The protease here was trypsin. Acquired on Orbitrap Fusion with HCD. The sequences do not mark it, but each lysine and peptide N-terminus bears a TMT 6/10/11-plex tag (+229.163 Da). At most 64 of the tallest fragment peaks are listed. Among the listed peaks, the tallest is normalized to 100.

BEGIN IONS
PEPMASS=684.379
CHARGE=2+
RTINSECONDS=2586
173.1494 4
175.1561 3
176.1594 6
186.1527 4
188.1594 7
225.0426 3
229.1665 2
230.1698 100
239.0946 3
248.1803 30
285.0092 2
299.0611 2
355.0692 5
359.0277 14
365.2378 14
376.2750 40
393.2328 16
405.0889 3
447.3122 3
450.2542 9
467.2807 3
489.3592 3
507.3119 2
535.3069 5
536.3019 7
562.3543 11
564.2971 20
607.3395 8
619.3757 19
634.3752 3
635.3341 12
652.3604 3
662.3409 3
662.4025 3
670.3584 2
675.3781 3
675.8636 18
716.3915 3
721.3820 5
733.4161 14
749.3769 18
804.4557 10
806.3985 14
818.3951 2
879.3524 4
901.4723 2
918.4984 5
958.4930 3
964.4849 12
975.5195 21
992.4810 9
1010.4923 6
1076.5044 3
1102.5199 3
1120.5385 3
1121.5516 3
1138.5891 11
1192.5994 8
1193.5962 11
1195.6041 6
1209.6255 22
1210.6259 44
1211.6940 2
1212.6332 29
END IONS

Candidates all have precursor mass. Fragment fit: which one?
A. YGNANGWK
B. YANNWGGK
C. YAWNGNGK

Choice A, YGNANGWK. Matching b and y ions: 14 for A, 4 for B and 4 for C.

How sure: confident, 99%
Ion assignments: 230.1698 [whole tag], 365.2378 [a1], 376.2750 [y1], 393.2328 [b1], 450.2542 [b2], 536.3019 [a3], 562.3543 [y2], 564.2971 [b3], 607.3395 [a4], 619.3757 [y3], 635.3341 [b4], 675.8636 [parent-NH3++], 716.3915 [y4-NH3], 721.3820 [a5], 733.4161 [y4], 749.3769 [b5], 804.4557 [y5], 806.3985 [b6], 901.4723 [y6-NH3], 918.4984 [y6], 958.4930 [y7-NH3], 964.4849 [a7], 975.5195 [y7], 992.4810 [b7]